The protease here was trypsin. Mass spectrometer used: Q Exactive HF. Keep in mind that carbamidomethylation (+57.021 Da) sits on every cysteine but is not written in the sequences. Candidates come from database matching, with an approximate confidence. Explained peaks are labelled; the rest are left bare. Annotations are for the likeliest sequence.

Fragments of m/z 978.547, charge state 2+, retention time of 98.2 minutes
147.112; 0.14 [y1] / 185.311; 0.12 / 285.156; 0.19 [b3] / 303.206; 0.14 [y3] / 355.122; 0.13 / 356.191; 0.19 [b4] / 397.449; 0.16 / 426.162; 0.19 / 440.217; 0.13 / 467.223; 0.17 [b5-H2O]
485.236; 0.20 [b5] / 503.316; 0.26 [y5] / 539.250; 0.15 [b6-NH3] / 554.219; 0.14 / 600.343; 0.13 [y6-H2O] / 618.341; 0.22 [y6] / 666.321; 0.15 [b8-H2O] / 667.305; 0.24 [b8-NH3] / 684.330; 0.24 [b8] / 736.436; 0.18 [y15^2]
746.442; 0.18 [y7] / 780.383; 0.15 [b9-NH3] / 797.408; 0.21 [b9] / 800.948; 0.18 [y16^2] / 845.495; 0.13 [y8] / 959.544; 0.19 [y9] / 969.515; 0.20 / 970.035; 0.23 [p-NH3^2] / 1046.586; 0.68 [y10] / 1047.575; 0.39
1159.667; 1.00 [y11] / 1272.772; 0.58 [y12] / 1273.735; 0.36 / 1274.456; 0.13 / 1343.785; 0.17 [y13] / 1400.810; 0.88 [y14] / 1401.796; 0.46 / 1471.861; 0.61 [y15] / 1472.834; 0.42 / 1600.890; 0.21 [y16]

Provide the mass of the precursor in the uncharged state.
With 1.00728 as the proton mass, (m/z − 1.00728) × 2 = 1955.079 Da.

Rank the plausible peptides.
LGNAEAGAILSNVKDISGVK
Probability correct: 0.99

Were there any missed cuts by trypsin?
Missed cleavage count: 1; located after K14.

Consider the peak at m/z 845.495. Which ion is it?
m/z 845.495 is identified as y8, representing the last 8 residues (VKDISGVK), charge 1+.

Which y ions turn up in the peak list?
y1, y3, y5, y6, y7, y8, y9, y10, y11, y12, y13, y14, y15 and y16.

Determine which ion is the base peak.
m/z 1159.667 represents y11, namely the last 11 residues (LSNVKDISGVK), charge 1+.